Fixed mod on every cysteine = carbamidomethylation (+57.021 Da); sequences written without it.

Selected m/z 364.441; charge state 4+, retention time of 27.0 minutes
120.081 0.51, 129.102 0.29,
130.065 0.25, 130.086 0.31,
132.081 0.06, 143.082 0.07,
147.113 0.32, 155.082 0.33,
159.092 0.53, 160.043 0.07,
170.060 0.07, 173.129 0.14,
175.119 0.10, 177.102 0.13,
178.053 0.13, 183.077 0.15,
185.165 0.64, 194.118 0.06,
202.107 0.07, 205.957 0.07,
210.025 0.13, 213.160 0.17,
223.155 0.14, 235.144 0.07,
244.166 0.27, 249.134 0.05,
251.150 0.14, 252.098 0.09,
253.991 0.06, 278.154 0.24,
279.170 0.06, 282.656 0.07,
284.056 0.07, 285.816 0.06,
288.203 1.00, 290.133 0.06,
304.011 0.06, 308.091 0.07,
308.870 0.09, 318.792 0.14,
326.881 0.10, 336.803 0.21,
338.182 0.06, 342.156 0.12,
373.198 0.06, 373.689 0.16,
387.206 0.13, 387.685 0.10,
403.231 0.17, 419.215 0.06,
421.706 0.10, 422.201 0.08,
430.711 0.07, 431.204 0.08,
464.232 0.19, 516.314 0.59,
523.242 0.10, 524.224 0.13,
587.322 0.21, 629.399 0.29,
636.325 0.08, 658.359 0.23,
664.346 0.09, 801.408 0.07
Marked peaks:
imm W: 159.092
imm F: 120.081
y_1+: 147.113
y_1-NH3+: 130.086
y_1-H2O+: 129.102
y_2+: 278.154
y_3+: 464.232
b_2-NH3+: 183.077
internal SLW: 387.206
b_5-NH3+: 524.224
internal GFH: 342.156
b_7-NH3++: 387.685
b_5-H2O+: 523.242
y_5+: 664.346
b_6-H2O+: 636.325
b_8-NH3++: 431.204
y_6+: 801.408
b_8-H2O++: 430.711
y_10+++: 419.215
internal IHS: 338.182
Likeliest peptide: QAGFHIHSLWMK
Estimated confidence: 99%
Lower-ranked matches: -
Mods: none
Calculated monoisotopic mass: 1453.7289 Da
From protein: NACHT, LRR and PYD domains-containing protein 5 (NLRP5, P59047)
Residues: 623-634
Species: Homo sapiens
Measured neutral mass: 1453.735 Da

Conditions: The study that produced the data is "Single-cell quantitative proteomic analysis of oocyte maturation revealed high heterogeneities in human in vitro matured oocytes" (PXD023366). Species of origin: Homo sapiens. The sample: material: oocyte (single cell); time: metaphase II; treatment: in vivo maturation. Enzyme: trypsin. The measurements used Q Exactive HF as the mass spectrometer and HCD for fragmentation.